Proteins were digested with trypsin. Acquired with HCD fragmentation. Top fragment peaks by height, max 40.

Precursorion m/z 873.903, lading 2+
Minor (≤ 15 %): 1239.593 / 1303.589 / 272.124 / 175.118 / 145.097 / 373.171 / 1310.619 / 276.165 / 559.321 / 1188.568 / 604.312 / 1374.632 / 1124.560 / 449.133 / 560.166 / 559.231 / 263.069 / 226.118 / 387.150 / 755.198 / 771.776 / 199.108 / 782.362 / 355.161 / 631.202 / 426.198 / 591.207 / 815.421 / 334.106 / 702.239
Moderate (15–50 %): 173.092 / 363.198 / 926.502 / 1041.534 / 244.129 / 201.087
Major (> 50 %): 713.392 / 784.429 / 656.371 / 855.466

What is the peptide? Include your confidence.
#1 TAAEADM(ox)DAAAGPPVSTR (0.99)

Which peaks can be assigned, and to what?
y1 175.12
y2 276.17
y3 363.20
y5 559.32
y6 656.37
y7 713.39
y8 784.43
y9 855.47
y10 926.50
y11 1041.53
y12 1188.57
y13 1303.59
y14 1374.63
b2 173.09
b3 244.13
b4 373.17
b6 559.23
y12-CH4SO 1124.56
y13-CH4SO 1239.59
b3-H2O 226.12
b4-H2O 355.16
b5-H2O 426.20
a2 145.10
int AE 201.09
int DM(ox) 263.07
int AAE 272.12
int ADM(ox) 334.11
int AEAD 387.15
int ADM(ox)D 449.13

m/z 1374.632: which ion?
The peak at m/z 1374.632 comes from y14, that is, the last 14 residues (ADMDAAAGPPVSTR), charge 1+.

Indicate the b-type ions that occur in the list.
b2, b3, b4 and b6.